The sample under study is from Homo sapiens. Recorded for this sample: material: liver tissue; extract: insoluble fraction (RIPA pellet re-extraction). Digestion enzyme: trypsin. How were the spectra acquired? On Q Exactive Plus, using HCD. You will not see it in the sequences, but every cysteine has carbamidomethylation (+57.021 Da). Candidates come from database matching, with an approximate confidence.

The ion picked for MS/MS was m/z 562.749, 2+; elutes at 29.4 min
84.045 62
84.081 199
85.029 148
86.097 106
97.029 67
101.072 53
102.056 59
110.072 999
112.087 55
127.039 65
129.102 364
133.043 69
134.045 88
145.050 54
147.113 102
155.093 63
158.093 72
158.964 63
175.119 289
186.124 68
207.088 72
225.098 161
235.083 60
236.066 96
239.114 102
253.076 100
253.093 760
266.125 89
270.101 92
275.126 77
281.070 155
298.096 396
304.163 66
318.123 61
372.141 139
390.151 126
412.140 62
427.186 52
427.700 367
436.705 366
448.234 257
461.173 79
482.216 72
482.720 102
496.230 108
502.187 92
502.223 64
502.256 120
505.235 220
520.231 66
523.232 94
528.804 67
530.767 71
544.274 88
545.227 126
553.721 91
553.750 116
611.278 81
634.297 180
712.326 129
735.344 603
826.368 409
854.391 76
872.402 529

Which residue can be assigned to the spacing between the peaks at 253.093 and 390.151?
The residue matching the gap of 137.058 is histidine (H), residue mass 137.059.

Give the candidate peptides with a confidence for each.
DHHTADLCR (99%)

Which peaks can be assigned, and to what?
110.072 is H immonium, 253.093 is b2, 735.344 is y6, 872.402 is y7, 427.700 is y7-18^2+, 436.705 is y7^2+, 175.119 is y1, 448.234 is y3, 505.235 is y8^2+, 634.297 is y5, 225.098 is a2, 372.141 is b3-18, 390.151 is b3, 496.230 is y8-18^2+, 86.097 is L/I immonium, 239.114 is int(HT), 275.126 is int(HH), 854.391 is y7-18, 158.093 is y1-17, 133.043 is C(cam) immonium, 318.123 is y2-17, 235.083 is b2-18, 112.087 is R-17 immonium

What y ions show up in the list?
y1, y3, y5, y6, y7 and y8.

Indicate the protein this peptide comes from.
Protein-glutamine gamma-glutamyltransferase 2 (TGM2, P21980), residues 20 to 28.